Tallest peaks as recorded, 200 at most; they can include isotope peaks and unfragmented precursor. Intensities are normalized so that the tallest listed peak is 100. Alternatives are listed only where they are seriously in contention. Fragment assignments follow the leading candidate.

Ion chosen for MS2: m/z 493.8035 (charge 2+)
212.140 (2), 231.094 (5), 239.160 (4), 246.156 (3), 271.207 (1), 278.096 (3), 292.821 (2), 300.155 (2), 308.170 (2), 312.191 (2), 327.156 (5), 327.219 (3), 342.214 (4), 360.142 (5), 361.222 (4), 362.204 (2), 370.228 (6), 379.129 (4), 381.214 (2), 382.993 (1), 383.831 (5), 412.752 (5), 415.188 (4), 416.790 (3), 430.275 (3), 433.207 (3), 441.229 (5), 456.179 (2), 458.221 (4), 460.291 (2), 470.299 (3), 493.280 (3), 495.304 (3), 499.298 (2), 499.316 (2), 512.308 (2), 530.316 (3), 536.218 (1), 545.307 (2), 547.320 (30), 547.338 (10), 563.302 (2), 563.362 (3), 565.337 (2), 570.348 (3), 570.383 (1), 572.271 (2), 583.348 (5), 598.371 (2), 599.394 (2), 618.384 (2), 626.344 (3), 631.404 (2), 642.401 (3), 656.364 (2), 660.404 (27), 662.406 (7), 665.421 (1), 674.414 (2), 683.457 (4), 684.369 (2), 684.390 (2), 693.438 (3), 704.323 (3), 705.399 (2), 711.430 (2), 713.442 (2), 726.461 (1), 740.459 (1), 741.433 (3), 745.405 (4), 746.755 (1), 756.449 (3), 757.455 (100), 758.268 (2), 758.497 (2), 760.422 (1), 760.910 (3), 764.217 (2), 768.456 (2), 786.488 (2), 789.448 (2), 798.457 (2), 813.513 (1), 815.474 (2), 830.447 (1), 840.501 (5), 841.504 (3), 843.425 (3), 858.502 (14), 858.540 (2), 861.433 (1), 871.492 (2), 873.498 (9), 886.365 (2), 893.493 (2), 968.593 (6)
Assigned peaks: 212.14 -> b2-H2O; 246.16 -> y2; 312.19 -> TPL internal; 342.21 -> y3-NH3; 370.23 -> y7-H2O++; 460.29 -> y4; 512.31 -> PLSTI internal; 547.32 -> y5; 583.35 -> PLSTIA internal; 660.40 -> y6; 757.46 -> y7; 840.50 -> y8-H2O; 841.50 -> y8-H2O isotope; 858.50 -> y8
Possible sequences:
#1 KTPLSTIAR [0.99]
Modified residues: none
Monoisotopic mass: 985.5920 Da
Mass error: +0.4 ppm
Share of listed intensity explained: 47%
Bond coverage: 6 of 8
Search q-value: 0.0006
Protein match: Hypothetical phosphoglucomutase (BruAb2_0833, Q577F8)
Taxon: Brucella abortus

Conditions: The sample material stems from Brucella abortus. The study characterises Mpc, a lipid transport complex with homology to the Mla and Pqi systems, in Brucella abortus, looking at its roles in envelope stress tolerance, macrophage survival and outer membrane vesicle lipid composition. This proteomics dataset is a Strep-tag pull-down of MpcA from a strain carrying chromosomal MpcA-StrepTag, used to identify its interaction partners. Recorded for this sample: material: cell lysate; extract: Strep-tag affinity pull-down of MpcA (MagStrep XT beads). Cleaved with trypsin. Instrument used: timsTOF Pro.